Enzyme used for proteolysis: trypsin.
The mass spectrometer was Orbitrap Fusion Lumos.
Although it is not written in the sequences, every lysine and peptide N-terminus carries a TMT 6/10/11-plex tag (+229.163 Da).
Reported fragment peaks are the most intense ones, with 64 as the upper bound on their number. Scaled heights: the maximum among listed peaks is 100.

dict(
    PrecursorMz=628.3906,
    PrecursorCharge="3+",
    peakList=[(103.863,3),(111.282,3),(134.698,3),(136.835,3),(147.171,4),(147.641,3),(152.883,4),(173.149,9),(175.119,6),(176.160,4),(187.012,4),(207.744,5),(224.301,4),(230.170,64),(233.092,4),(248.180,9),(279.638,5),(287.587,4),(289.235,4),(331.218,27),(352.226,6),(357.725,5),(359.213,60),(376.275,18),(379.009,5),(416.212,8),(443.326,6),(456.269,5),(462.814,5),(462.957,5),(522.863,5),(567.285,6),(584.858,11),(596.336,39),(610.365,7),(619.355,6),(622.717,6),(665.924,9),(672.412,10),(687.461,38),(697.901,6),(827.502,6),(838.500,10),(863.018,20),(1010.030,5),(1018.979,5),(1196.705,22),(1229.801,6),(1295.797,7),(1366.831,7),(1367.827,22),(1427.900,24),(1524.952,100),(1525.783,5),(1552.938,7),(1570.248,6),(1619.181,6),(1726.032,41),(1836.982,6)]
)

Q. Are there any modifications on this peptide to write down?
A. Nope.

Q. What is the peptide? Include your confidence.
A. EPPTGQKPTLK, very strong, 99%

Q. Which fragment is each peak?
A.
intact tag	230.170
a1	331.218
b1	359.213
y1	376.275
b2	456.269
y5++	522.863
parent-NH3+++	622.717
y8++	665.924
y4	687.461
b9++	697.901
int. PPTGQK	838.500
b7	1196.705
y7	1229.801
y9	1427.900
y10	1524.952

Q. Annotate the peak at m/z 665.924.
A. At m/z 665.924: y8++, corresponding to the last 8 residues (TGQKPTLK), charge 2+.

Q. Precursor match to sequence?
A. The calculated value is m/z 628.3905, and the resulting error is +0.2 ppm.

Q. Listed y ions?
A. y1, y4, y5, y7, y8, y9 and y10.

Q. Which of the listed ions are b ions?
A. b1, b2, b7 and b9.